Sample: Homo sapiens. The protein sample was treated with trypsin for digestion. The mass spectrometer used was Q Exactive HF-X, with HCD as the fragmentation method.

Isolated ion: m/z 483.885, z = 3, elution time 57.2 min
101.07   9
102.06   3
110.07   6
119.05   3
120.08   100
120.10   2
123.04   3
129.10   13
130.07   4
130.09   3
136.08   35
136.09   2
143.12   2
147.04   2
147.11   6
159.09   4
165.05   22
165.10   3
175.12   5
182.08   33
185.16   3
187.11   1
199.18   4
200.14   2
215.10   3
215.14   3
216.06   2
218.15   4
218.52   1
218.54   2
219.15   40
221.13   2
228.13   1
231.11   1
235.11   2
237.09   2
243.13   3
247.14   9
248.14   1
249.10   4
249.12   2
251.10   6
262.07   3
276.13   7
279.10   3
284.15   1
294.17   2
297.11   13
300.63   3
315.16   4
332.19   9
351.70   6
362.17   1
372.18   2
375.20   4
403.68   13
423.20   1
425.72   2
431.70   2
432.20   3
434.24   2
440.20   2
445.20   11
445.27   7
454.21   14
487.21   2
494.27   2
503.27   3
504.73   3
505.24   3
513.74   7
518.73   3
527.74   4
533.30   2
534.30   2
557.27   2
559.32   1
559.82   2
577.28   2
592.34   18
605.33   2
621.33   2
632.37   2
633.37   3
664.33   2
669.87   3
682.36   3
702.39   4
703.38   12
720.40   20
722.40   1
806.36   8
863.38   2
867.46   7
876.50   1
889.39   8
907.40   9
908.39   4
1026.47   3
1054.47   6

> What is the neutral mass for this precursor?
From (m/z − 1.00728) × 3 we get 1448.633 Da.

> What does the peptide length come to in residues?
11 residues in total.

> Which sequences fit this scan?
HRFSYDTFVDY [0.99]

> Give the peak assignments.
110.07 [immonium H] | 120.08 [immonium F] | 136.08 [immonium Y] | 182.08 [y1] | 187.11 [internal VD-CO] | 215.10 [internal VD] | 219.15 [internal FV-CO] | 221.13 [internal TF-CO] | 235.11 [internal FS] | 247.14 [internal FV] | 249.12 [internal TF] | 251.10 [internal SY] | 279.10 [y2-H2O] | 294.17 [b2] | 297.11 [y2] | 403.68 [b6++] | 445.20 [b7-H2O++] | 454.21 [b7++] | 518.73 [b8-H2O++] | 527.74 [b8++] | 806.36 [b6] | 889.39 [b7-H2O] | 907.40 [b7] | 1026.47 [a8] | 1054.47 [b8]

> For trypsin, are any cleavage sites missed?
1 altogether: after R2.

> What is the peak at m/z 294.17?
Assignment for m/z 294.17: b2, i.e. the first 2 residues (HR), charge 1+.